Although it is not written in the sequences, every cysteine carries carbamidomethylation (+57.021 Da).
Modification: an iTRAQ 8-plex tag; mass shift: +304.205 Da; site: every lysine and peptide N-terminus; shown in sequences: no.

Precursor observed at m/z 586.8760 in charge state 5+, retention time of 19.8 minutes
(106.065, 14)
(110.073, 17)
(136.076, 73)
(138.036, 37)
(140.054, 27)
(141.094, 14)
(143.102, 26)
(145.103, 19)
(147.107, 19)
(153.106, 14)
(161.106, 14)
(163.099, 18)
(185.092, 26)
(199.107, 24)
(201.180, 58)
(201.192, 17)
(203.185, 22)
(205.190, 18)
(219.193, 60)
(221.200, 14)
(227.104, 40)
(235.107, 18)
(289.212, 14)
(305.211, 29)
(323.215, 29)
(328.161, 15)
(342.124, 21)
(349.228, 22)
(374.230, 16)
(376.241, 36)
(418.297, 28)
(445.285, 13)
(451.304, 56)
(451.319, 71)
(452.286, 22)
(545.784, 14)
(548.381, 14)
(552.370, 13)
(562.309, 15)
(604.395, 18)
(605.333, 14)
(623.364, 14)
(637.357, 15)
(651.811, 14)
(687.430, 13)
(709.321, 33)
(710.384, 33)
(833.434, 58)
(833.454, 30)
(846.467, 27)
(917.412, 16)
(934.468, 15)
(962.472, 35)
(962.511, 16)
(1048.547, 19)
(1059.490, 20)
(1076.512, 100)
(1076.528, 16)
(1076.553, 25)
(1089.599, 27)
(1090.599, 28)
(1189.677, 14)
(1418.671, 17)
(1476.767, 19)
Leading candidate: RGAEDENPEDFIDPETTSGDK (90%)
Modified residues: only the fixed ones | Elemental formula: C109[13C]14H192N32[15N]2O48 | Theoretical neutral mass: 2929.4039 Da | Cleavages seen: 8 of 20 | Precursor neutral mass: 2929.344 Da | Residues whose order the peaks leave open: R1-D5, P8-E9, F11-T17, G19-D20
Fragment assignments:
305.21: tag ion
451.32: y1
623.36: y3
651.81: b9^2+
709.32: b10^2+
710.38: y4
833.43: b5
962.47: b6
1059.49: b7-17
1076.53: b7

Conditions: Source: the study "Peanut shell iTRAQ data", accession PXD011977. Organism: Arachis hypogaea. Sample details: run type: fraction series; material: shell; extract: high-pH reversed-phase peptide fraction; itraq channels: mixed treatment conditions. Digested with trypsin. Analysis was carried out on TripleTOF 5600.